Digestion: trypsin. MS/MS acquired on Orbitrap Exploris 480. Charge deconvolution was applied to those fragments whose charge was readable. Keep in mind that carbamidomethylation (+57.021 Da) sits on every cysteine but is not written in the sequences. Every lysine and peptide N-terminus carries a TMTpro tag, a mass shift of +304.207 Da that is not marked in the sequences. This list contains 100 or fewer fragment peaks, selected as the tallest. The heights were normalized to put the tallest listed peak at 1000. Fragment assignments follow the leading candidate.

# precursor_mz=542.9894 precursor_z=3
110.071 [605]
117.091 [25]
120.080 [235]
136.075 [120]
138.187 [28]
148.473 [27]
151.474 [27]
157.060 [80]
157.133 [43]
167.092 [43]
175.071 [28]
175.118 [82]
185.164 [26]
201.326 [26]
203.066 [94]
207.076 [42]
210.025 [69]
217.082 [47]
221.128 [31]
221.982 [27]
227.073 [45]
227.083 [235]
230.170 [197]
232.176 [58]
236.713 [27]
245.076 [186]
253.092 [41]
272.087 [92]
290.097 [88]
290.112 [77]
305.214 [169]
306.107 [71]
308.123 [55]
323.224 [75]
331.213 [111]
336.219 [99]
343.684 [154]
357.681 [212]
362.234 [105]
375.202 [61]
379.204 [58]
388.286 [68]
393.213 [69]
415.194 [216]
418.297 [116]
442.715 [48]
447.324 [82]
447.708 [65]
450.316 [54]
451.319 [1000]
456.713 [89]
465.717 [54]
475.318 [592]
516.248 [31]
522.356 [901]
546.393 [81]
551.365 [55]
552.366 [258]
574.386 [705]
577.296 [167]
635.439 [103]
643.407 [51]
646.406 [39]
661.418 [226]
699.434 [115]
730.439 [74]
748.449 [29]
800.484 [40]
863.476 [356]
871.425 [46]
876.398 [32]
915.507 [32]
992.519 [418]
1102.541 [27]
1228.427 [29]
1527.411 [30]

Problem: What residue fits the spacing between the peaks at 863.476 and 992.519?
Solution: It works out to 129.043, which fits glutamate (E) (residue mass 129.043).

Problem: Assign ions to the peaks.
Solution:
451.319: y1 +K
522.356: y2 +A
635.439: y3 +L
362.234: b1 +G
475.318: b2 +L
574.386: b3 +V
661.418: b4 +S
748.449: b5 +S
863.476: b6 +D
992.519: b7 +E
643.407: b4-H2O
730.439: b5-H2O
447.324: a2
546.393: a3
157.060: int(SS-H2O)
175.071: int(SS)
203.066: int(SD)
217.082: int(DE-CO)
245.076: int(DE)
272.087: int(SSD-H2O)
290.097: int(SSD)
305.214: intact tag

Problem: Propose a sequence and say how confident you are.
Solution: GLVSSDELAK, probability 0.99

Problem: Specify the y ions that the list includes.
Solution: y1, y2 and y3.

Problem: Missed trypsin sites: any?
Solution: No, none.

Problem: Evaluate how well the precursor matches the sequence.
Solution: Since the calculated m/z is 542.9901, the error works out to -1.3 ppm.

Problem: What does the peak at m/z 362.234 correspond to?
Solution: The ion observed at m/z 362.234 is b1. It represents the first residue (G), charge 1+.